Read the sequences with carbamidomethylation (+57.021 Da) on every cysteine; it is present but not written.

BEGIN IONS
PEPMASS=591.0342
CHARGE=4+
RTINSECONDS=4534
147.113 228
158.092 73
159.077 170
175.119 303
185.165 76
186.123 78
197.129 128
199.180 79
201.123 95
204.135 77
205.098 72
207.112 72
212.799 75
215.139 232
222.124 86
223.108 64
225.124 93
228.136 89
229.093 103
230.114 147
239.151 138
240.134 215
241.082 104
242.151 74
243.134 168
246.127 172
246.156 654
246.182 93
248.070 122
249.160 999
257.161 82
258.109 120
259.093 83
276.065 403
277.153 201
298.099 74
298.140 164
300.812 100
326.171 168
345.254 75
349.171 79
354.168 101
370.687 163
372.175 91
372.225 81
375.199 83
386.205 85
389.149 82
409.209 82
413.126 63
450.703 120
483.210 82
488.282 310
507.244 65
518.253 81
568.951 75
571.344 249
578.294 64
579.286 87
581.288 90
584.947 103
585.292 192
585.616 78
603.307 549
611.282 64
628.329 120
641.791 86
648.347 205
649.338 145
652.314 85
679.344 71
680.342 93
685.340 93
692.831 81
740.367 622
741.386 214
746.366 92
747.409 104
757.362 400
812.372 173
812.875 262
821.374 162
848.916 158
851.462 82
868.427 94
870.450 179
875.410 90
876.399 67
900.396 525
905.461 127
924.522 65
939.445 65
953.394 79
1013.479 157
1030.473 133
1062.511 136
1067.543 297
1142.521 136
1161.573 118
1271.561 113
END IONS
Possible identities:
1) YLDCINNVAHVGHCHPEVVK, probability 99%
Modifications: only the fixed ones
Elemental formula: C102H157N31O30S2
Calculated monoisotopic mass: 2360.1154 Da
Precursor error: -3.3 ppm
Explained intensity: 18%
Cleavages seen: 11 of 19
Explained peaks:
249.160 a2
571.344 y5
147.113 y1
277.153 b2
848.916 y15²⁺
1062.511 y9
905.461 y16²⁺
1161.573 y10
868.427 y7
246.182 y2
685.340 y12²⁺
581.288 y10²⁺
641.791 b11-NH3²⁺
345.254 y3
Further peaks fit a co-eluting peptide: KQELEEICHDLEAR, 3+, precursor 590.62. Ions: y1 175.119, y2 246.156, b2 257.161, y3 375.199, y4 488.282, y5 603.307, b5 628.329, y6 740.367, b7 870.450, y7 900.396, y8 1013.479, y9 1142.521, y10 1271.561

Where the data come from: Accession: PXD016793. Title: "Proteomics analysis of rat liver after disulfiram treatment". Taxon: Rattus norvegicus. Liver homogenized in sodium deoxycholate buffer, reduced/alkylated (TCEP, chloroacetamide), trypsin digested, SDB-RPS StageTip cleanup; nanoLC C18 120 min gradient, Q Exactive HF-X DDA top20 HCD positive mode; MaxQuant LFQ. The sample: strain: Sprague-Dawley; material: liver; treatment: none (standard diet alone); dose: 0 mg/kg body weight; medium: standard diet; time: 12 weeks. Digestion: trypsin. MS/MS fragmentation: HCD.